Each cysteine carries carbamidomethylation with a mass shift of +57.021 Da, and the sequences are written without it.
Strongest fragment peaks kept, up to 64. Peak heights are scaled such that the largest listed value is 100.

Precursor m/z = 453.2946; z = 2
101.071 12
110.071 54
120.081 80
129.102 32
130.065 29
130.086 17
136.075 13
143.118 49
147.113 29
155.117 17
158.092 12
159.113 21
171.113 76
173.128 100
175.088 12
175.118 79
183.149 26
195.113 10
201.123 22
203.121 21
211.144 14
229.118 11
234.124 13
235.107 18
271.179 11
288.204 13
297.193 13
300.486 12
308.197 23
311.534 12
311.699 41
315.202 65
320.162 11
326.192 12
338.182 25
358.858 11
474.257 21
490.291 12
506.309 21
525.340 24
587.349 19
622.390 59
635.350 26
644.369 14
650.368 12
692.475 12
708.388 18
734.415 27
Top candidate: VALPPIPAK, probability 99%
Modifications: none; Molecular formula: C44H76N10O10; Intensity explained: 35%; Species: Cupriavidus metallidurans; Measured neutral mass: 904.575 Da
Peak identities:
129.102,y1-H2O
130.086,y1-NH3
143.118,a2
147.113,y1
171.113,b2
201.123,y2-NH3
297.193,y3-H2O
308.197,internal LPP
311.699,y6^2+
315.202,y3
525.340,y5
622.390,y6

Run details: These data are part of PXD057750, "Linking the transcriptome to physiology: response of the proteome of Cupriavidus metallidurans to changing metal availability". Sample: Cupriavidus metallidurans CH34. Protease for the digest: trypsin. The peptide ions were fragmented by HCD; the mass spectrometer was Orbitrap Exploris 480.